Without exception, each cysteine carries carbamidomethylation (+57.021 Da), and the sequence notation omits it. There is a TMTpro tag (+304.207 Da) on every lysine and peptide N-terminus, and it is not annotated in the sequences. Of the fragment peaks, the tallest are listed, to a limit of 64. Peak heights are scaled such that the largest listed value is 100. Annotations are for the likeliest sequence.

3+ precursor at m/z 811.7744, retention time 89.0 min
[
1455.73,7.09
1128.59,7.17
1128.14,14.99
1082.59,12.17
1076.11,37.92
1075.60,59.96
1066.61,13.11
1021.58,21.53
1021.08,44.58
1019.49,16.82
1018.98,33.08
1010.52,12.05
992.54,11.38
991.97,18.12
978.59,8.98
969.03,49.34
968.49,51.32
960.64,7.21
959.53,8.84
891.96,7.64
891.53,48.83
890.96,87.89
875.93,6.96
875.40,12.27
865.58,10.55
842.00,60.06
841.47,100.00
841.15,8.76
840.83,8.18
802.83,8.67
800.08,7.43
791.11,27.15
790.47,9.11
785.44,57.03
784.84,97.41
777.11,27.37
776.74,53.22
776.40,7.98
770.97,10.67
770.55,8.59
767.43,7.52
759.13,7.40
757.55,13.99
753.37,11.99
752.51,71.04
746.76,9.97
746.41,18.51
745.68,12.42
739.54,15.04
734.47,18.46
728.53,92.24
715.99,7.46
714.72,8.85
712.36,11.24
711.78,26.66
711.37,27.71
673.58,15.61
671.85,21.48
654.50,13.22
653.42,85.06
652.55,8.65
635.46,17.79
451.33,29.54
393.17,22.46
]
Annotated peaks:
y1 451.33
y3 653.42
y4 752.51
y5 865.58
y6 978.59
b3 652.55
b4 739.54
b7 1082.59
b9++ 671.85
b10 1455.73
b10++ 728.53
b11++ 784.84
b12++ 841.47
b13++ 890.96
y3-H2O 635.46
a4 711.37
b15++ or y15++ 991.97
y3 M+1 654.50
y4 M+1 753.37
Match: M(+15.99)EASLDDPYILIVN(+0.98)SK (confident, 98%)
Mods: oxidation on M1 and deamidation on N14; Formula: C96[13C]14H179N19[15N]4O35S; Calculated monoisotopic mass: 2432.3006 Da; Precursor mass error: +0.3 ppm; Bonds covered: 9 of 15; Protein match: Chaperonin GroEL (groEL, A0A291QB28); Location: 209-224; Protein's organism: Streptomyces formicae; Residues the ladder does not order: M1-A3, L5-D7, P8-Y9, N14-S15

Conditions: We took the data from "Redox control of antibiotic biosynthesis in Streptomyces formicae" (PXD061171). Species: Streptomyces formicae. Sample details: material: whole-cell biomass; medium: SFM agar; time: 5 days growth. The protease used was trypsin. Fragmentation: CID; instrument: Orbitrap Eclipse. Low-resolution MS/MS; allow 0.5 m/z on fragment masses.